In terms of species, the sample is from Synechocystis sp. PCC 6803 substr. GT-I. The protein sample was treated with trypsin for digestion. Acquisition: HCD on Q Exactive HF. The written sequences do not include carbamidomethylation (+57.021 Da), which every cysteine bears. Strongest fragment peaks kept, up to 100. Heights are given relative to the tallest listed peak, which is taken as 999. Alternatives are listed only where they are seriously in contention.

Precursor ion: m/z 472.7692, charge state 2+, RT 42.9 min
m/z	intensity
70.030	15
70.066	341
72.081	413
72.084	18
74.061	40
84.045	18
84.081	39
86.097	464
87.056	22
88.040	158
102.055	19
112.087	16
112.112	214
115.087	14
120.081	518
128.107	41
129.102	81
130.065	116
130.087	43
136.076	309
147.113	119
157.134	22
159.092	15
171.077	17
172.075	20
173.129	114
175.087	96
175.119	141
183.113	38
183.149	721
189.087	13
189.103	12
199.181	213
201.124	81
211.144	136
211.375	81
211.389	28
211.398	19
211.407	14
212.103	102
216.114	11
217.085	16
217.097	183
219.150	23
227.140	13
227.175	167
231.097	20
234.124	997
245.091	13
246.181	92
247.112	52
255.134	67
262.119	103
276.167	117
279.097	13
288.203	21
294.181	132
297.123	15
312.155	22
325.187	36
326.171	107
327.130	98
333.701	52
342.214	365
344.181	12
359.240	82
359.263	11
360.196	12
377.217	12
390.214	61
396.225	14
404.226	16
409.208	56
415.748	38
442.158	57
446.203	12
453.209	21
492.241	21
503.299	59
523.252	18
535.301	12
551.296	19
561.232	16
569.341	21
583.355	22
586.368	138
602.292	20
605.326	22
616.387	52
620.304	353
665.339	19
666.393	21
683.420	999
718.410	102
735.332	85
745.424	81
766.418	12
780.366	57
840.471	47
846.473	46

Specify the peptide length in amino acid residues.
8 residues in total.

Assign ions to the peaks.
175.119: y1+ +R | 288.203: y2+ +L | 359.240: y3+ +A | 586.368: y5+ +NL | 683.420: y6+ +P | 342.214: y6++ | 415.748: y7++ +F | 262.119: b2+ +NF | 569.341: y5-NH3+ | 666.393: y6-NH3+ | 333.701: y6-NH3++ | 245.091: b2-NH3+ | 87.056: a1+ | 234.124: a2+ | 212.103: internal-PN | 325.187: internal-PNL | 396.225: internal-PNLA | 70.066: imm(P) | 86.097: imm(L/I) | 112.087: imm(R-NH3) | 120.081: imm(F)

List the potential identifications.
NFPNLALR [very high]
Probably co-isolated: VTEILGWK (2+, m/z 473.27): 147.113: y1+ | 201.124: b2+ | 390.214: y3+ | 503.299: y4+ | 745.424: y6+ | 846.473: y7+